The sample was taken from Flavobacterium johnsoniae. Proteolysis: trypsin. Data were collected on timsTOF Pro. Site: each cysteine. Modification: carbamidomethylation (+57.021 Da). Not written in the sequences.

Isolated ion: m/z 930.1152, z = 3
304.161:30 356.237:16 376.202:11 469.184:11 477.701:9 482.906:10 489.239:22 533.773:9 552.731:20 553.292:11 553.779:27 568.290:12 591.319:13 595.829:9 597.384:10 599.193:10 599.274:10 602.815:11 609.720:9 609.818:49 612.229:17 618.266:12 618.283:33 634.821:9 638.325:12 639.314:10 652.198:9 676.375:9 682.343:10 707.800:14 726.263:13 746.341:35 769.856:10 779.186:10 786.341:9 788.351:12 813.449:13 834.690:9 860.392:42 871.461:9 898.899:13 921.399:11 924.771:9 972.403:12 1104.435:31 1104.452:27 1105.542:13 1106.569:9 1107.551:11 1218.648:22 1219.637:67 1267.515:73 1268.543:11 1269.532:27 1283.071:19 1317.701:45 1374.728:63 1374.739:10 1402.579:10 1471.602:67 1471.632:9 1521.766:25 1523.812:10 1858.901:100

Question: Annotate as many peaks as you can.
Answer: y2 +ER = 304.161, y4 +NA = 489.239, y5 +E = 618.283, y6 +Q = 746.341, y7 +N = 860.392, y9 +DE = 1104.452, y9++ = 552.731, y10 +Y = 1267.515, y11++ +F = 707.800, y12 +G = 1471.602, b7 = 813.449, b9 +YE = 1105.542, b10 +L = 1218.648, b10++ = 609.818, b11 +V = 1317.701, b12 +G = 1374.728, b13 +F = 1521.766, y8-NH3 = 972.403, b5-NH3 = 553.292

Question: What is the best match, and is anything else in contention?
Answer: LLQQSDKYELVGFYDENQENAER
Estimated confidence: 90%
Competing matches: nothing close

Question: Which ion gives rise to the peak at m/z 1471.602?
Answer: m/z 1471.602: y12, the last 12 residues (GFYDENQENAER), charge 1+.

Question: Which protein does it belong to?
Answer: Predicted dehydrogenase (SAMN05444388_104131, A0A1M5MCV3), residues 19 to 41 (not unique: other genes encoding it, 1).

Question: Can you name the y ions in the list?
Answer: y2, y4, y5, y6, y7, y9, y10, y11 and y12.